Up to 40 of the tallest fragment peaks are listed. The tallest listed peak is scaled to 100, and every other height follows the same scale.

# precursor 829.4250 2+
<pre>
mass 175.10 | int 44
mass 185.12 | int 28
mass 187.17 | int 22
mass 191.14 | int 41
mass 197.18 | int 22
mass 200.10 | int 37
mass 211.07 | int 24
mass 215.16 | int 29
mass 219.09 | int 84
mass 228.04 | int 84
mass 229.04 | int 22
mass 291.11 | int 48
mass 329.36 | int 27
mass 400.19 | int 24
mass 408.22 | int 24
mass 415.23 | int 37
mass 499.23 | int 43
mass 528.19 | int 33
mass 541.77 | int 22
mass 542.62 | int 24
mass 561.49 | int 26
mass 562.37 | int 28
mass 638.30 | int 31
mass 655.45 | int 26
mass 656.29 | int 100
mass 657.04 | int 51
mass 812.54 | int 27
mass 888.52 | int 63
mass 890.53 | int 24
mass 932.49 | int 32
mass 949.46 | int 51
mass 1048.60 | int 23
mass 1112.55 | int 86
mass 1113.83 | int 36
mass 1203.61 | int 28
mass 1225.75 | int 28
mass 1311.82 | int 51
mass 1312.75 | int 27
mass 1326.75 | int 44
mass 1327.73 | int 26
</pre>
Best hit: AFITLYNTGDNSTIK (confidence 0.90)
Modifications: none
Molecular formula: C74H116N18O25
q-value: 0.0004
Protein: Flagellar Assembly Protein A N-terminal region domain-containing protein (Ccel_2021, B8I3M4)
Observed mass: 1656.835 Da
Order not fixed by the main ion series: A1-F2, N7-D10, N11-K15
Fragment ions: y5 at 562.37 | y9 at 949.46 | y10 at 1112.55 | y11 at 1225.75 | y12 at 1326.75 | b2 at 219.09 | y9-NH3 at 932.49 | b4-H2O at 415.23 | a2 at 191.14 | y12 iso1 at 1327.73

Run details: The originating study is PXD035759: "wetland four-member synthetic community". Conditions of this sample: organism: Ruminiclostridium cellulolyticum + Desulfovibrio vulgaris + Methanospirillum hungatei + Methanosaeta concilii; strain: H10 + Hildenborough + JF-1 + GP6; material: cells (quad-culture cell pellet); medium: modified VM medium with 10 g/L cellulose. The sample was digested using trypsin. The instrument was LTQ Orbitrap Elite, and the fragmentation method was HCD. Fragment tolerance: 0.5 m/z.